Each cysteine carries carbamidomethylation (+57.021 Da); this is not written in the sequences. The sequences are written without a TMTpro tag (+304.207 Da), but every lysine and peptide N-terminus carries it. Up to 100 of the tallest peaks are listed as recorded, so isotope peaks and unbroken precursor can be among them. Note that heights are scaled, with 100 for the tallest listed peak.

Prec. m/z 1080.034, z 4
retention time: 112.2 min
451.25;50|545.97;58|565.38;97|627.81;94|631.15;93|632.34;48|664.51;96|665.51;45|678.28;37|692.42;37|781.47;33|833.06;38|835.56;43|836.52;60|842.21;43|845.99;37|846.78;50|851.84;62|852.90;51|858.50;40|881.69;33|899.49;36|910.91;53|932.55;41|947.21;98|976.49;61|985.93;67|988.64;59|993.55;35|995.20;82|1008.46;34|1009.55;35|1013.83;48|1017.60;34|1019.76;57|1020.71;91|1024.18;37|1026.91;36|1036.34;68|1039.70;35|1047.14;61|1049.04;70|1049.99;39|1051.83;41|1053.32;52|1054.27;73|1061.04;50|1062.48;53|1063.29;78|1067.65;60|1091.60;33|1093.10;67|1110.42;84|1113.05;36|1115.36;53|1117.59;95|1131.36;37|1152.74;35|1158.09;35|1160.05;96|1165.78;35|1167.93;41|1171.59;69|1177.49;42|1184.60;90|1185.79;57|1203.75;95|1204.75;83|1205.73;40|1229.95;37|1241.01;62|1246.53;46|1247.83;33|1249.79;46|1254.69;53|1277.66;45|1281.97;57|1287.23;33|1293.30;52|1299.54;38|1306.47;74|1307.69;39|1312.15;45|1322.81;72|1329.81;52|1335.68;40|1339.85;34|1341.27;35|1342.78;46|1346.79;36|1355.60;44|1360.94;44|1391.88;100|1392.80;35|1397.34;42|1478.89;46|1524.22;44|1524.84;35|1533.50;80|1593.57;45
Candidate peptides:
- LGLNMGEAIGMSTEELFNDEDLDYTPTSASFVNK | 0.90
Chemical formula: C176[13C]14H296N40[15N]4O65S2; Intensity explained: 16%; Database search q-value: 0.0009; Source protein: TATA-binding protein-associated factor 172 (BTAF1, O14981); Location: 153-186; Species: Homo sapiens; Observed mass: 4316.107 Da; Order not fixed by the main ion series: L1-E7, A8-I9, G10-M11, T13-E15, L16-L22, D23-T25, P26-F31
Assigned peaks: 451.25 (y1), 565.38 (y2), 664.51 (y3), 665.51 (y3 iso1), 1019.76 (b7), 1203.75 (b9), 1204.75 (b9 iso1), 1241.01 (y19^2+), 1254.69 (y9), 1342.78 (b22^2+), 1391.88 (b11), 1392.80 (b11 iso1), 1478.89 (b12)

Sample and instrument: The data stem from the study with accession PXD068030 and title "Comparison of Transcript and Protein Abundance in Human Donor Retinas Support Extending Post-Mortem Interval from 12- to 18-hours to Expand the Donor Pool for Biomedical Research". The sample was obtained from Homo sapiens. Sample conditions: material: retina (macular punch inferior to fovea); mixed in multiplex: post-mortem interval 12 h and 18 h, 7 donors; fraction: high pH fraction 28% acetonitrile. The protease used was trypsin. The spectra come from Orbitrap Eclipse, and fragmentation was by CID. The fragment scans are low resolution (about ±0.5 m/z).